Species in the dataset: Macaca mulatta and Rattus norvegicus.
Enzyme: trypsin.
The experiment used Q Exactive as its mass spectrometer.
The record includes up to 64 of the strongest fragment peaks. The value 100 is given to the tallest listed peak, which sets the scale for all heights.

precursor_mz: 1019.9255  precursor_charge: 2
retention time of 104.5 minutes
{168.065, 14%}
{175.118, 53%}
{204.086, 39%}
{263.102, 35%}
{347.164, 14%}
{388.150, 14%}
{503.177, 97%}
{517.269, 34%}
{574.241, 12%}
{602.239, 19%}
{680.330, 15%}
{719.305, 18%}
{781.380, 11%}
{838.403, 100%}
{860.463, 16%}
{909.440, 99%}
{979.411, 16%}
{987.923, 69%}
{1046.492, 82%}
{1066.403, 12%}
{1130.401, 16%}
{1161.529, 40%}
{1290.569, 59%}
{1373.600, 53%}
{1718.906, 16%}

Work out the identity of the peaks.
y1 = 175.12; y3 = 347.16; y5 = 517.27; y6 = 680.33; y7 = 781.38; y8 = 838.40; y9 = 909.44; y10 = 1046.49; y11 = 1161.53; y12 = 1290.57; y13(2+) = 719.31; b3 = 388.15; b4 = 503.18; b5 = 602.24; b9 = 1130.40; y13-CH4SO = 1373.60; b9-CH4SO = 1066.40; p-CH4SO(2+) = 987.92; FD internal = 263.10

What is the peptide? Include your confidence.
#1 [-17.0265]-QEFDVM[+15.9949]EDHAGTYGLGDR, 0.99

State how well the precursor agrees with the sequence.
The calculated value is m/z 1019.9260, and the resulting error is -0.5 ppm.